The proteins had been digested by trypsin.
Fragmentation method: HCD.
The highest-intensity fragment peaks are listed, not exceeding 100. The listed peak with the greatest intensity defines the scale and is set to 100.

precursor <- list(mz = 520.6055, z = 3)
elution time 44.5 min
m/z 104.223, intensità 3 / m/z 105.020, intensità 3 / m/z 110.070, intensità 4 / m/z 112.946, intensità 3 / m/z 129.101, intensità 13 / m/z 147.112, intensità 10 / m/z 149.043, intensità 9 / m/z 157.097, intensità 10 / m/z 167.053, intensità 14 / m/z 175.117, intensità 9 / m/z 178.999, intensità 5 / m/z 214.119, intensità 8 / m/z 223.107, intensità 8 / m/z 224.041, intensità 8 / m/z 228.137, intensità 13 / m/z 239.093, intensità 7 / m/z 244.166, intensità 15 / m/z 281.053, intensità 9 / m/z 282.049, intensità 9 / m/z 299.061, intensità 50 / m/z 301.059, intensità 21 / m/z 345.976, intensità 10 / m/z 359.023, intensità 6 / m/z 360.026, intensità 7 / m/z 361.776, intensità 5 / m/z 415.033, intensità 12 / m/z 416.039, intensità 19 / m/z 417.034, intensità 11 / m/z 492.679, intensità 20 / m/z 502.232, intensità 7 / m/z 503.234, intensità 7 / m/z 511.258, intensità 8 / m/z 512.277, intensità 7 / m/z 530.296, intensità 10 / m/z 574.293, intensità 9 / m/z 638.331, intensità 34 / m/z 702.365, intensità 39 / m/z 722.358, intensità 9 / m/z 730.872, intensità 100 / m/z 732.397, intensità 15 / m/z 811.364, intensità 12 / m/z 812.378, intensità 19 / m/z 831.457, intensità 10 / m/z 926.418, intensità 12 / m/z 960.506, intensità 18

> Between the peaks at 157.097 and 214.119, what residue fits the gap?
The difference is 57.022, which corresponds to glycine (G), residue mass 57.021.

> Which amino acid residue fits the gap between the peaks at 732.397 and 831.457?
The residue matching the gap of 99.060 is valine (V), residue mass 99.068.

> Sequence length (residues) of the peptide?
The peptide has 15 residues.

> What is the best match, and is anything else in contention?
VGGASEVEVGEKKDR - 0.99

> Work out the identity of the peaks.
129.101 a2 | 157.097 b2 | 175.117 y1 | 214.119 b3 | 530.296 y9^2+ | 638.331 y11^2+ | 702.365 y13^2+ | 722.358 y14-NH3^2+ | 730.872 y14^2+ | 732.397 y6 | 831.457 y7 | 960.506 y8

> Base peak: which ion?
The ion at m/z 730.872 is y14^2+, corresponding to the last 14 residues (GGASEVEVGEKKDR), charge 2+.